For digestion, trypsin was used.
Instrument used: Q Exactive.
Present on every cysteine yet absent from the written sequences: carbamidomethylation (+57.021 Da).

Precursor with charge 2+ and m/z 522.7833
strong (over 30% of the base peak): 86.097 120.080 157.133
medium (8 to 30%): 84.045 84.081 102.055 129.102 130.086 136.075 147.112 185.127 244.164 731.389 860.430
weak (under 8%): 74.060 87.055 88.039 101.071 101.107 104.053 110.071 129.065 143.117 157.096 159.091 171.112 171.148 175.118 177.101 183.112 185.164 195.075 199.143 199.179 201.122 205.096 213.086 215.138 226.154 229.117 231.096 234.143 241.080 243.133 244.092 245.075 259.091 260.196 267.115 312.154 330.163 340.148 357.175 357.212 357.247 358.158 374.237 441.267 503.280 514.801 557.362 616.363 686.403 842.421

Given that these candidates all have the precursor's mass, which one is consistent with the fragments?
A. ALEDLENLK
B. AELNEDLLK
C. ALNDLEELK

ALEDLENLK, candidate A.

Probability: 0.99
Labelled peaks: immonium L/I (86.097) | a2 (157.133) | b2 (185.127) | y1-H2O (129.102) | y1 (147.112) | immonium K-NH3 (84.081) | y7 (860.430) | immonium E (102.055) | immonium E-H2O (84.045) | y6 (731.389) | y1-NH3 (130.086) | y3 (374.237) | internal DL-CO (201.122) | y5 (616.363) | internal LE-CO (215.138) | internal LE (243.133) | internal DL (229.117) | y4 (503.280) | internal LED-H2O (340.148) | y2 (260.196) | internal LED (358.158) | y7-H2O (842.421) | internal LEN (357.175) | internal ED (245.075) | immonium D (88.039) | y3-NH3 (357.212) | immonium N (87.055) | internal EN (244.092) | immonium K (101.107)